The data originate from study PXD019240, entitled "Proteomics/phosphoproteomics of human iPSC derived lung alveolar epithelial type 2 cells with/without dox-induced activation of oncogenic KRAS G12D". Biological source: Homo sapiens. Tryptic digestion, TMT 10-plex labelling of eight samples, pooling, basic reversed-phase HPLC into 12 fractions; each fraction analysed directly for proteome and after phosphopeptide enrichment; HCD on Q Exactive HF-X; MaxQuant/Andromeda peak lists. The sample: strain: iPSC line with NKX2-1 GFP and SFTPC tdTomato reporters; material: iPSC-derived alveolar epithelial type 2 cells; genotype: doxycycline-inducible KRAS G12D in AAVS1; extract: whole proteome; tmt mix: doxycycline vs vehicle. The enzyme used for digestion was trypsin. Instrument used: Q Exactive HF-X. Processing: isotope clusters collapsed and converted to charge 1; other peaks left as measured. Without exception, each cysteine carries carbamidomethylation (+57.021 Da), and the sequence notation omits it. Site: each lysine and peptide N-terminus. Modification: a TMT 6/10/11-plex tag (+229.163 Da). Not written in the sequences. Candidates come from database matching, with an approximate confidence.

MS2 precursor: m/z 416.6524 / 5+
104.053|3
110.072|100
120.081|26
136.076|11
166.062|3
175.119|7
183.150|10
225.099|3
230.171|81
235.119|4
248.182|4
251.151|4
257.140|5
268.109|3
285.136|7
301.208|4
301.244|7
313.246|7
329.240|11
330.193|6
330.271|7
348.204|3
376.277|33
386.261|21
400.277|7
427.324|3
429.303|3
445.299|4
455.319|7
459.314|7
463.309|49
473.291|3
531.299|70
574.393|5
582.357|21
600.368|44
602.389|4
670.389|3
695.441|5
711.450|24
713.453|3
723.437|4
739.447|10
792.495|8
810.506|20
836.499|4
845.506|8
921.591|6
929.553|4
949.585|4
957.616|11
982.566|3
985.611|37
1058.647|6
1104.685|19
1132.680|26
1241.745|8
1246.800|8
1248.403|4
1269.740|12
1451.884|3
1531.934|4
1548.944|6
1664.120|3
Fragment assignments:
376.277	y1
463.309	y2
600.368	y3
713.453	y4
810.506	y5
1451.884	y8
1548.944	y9
329.240	b1
531.299	b3
985.611	b5
1132.680	b6
1269.740	b7
445.299	y2-H2O
582.357	y3-H2O
695.441	y4-H2O
792.495	y5-H2O
929.553	y6-H2O
301.244	a1
957.616	a5
1104.685	a6
1241.745	a7
225.099	int HS
235.119	int HP
251.151	int LH
257.140	int FH-CO
285.136	int FH
348.204	int HPL
427.324	int PK-CO
455.319	int PK
602.389	int PKF
739.447	int PKFH
836.499	int PKFHP
949.585	int PKFHPL
110.072	Imm-H
120.081	Imm-F
230.171	whole tag
Ranked matches:
1. VSDPKFHPLHSK [0.99]
Modifications: only the fixed ones | Backbone bonds with an ion: 10 of 11 | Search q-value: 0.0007 | Source protein: Insulin-like growth factor-binding protein 3 (IGFBP3, P17936) | Location: 160-171 | Taxon: Homo sapiens | Observed mass: 2078.226 Da